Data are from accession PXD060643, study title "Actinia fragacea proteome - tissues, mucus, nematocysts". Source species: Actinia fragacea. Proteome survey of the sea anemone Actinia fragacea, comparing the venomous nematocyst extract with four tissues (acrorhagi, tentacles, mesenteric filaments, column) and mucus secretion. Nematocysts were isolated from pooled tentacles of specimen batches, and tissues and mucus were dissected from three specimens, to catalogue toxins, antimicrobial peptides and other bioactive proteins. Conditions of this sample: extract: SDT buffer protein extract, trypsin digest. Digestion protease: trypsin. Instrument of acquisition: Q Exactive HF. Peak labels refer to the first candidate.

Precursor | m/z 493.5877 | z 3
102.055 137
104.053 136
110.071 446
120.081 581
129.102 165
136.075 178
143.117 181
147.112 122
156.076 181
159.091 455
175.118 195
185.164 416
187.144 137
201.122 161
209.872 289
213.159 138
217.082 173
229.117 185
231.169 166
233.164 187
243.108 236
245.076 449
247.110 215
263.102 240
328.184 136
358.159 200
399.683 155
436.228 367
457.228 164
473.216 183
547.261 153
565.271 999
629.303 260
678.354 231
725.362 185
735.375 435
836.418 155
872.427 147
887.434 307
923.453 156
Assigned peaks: 175.118 [y(1)], 436.228 [y(3)], 565.271 [y(4)], 678.354 [y(5)], 735.375 [y(6)], 836.418 [y(7)], 923.453 [y(8)], 213.159 [b(2)], 328.184 [b(3)], 457.228 [b(4)], 547.261 [y(4)-H2O], 185.164 [a(2)], 201.122 [LD-CO internal], 217.082 [DE-CO internal], 229.117 [LD internal], 245.076 [DE internal], 358.159 [LDE internal], 102.055 [immonium E], 120.081 [immonium F]
First choice: VLDEVSTGIENFR, probability 99%
Chemical formula: C64H103N17O23 | Monoisotopic mass: 1477.7413 Da | Explained intensity: 54% | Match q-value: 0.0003 | From protein: Tropomyosin-2-like (LOC116287308, A0A6P8H2K8) | Measured neutral mass: 1477.741 Da